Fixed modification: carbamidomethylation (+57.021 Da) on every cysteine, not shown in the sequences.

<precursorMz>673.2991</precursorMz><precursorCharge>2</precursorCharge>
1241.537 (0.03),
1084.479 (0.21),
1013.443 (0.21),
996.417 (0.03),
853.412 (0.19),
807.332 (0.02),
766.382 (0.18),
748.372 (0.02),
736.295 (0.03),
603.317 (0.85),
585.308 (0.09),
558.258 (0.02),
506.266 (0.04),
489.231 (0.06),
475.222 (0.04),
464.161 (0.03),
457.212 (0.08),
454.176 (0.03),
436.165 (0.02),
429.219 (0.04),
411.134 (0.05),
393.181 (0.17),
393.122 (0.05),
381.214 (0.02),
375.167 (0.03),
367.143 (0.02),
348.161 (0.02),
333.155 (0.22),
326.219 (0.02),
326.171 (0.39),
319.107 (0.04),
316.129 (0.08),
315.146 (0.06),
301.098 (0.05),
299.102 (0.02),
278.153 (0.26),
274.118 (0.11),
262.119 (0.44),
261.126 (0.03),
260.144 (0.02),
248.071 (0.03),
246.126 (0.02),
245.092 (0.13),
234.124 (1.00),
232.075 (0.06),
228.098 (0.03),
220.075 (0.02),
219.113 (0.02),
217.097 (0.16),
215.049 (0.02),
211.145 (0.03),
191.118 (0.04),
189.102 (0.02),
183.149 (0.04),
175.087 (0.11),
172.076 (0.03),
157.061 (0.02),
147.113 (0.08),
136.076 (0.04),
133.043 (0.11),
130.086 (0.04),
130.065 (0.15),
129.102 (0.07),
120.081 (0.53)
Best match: NFACSYPLDMK
Certainty: confident
Modified residues: only the fixed ones | Theoretical neutral mass: 1344.5842 Da | Precursor error: -0.4 ppm | Explained intensity: 85% | Source protein: Uromodulin (UMOD, P07911) | Protein positions: 422-432 | Taxon: Homo sapiens | Cleavage: one end was not made by the enzyme | Order not shown by the fragments: N1-F2
Interpreted peaks:
1241.537 (0.03) (unassigned),
1084.479 (0.21) (y9),
1013.443 (0.21) (y8),
996.417 (0.03) (y8-NH3),
853.412 (0.19) (y7),
807.332 (0.02) (unassigned),
766.382 (0.18) (y6),
748.372 (0.02) (y6-H2O),
736.295 (0.03) (unassigned),
603.317 (0.85) (y5),
585.308 (0.09) (y5-H2O),
558.258 (0.02) (unassigned),
506.266 (0.04) (y4),
489.231 (0.06) (int. YPLD),
475.222 (0.04) (unassigned),
464.161 (0.03) (unassigned),
457.212 (0.08) (int. PLDM),
454.176 (0.03) (unassigned),
436.165 (0.02) (unassigned),
429.219 (0.04) (unassigned),
411.134 (0.05) (int. CSY),
393.181 (0.17) (y3),
393.122 (0.05) (int. CSY-H2O),
381.214 (0.02) (unassigned),
375.167 (0.03) (y3-H2O),
367.143 (0.02) (unassigned),
348.161 (0.02) (unassigned),
333.155 (0.22) (b3),
326.219 (0.02) (unassigned),
326.171 (0.39) (int. PLD),
319.107 (0.04) (int. ACS),
316.129 (0.08) (b3-NH3),
315.146 (0.06) (b3-H2O),
301.098 (0.05) (int. ACS-H2O),
299.102 (0.02) (unassigned),
278.153 (0.26) (y2),
274.118 (0.11) (unassigned),
262.119 (0.44) (b2),
261.126 (0.03) (y2-NH3),
260.144 (0.02) (y2-H2O),
248.071 (0.03) (int. CS),
246.126 (0.02) (unassigned),
245.092 (0.13) (b2-NH3),
234.124 (1.00) (a2),
232.075 (0.06) (int. AC),
228.098 (0.03) (unassigned),
220.075 (0.02) (int. CS-CO),
219.113 (0.02) (int. FA),
217.097 (0.16) (unassigned),
215.049 (0.02) (unassigned),
211.145 (0.03) (int. PL),
191.118 (0.04) (int. FA-CO),
189.102 (0.02) (unassigned),
183.149 (0.04) (int. PL-CO),
175.087 (0.11) (unassigned),
172.076 (0.03) (unassigned),
157.061 (0.02) (unassigned),
147.113 (0.08) (y1),
136.076 (0.04) (immonium Y),
133.043 (0.11) (immonium C(cam)),
130.086 (0.04) (y1-NH3),
130.065 (0.15) (unassigned),
129.102 (0.07) (y1-H2O),
120.081 (0.53) (immonium F)

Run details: Material from Homo sapiens was analysed. The sample: material: urine; method: Orbitrap Exploris 480, FAIMS 3 compensation voltages, 180 min gradient. Digest: trypsin. Fragmentation | HCD.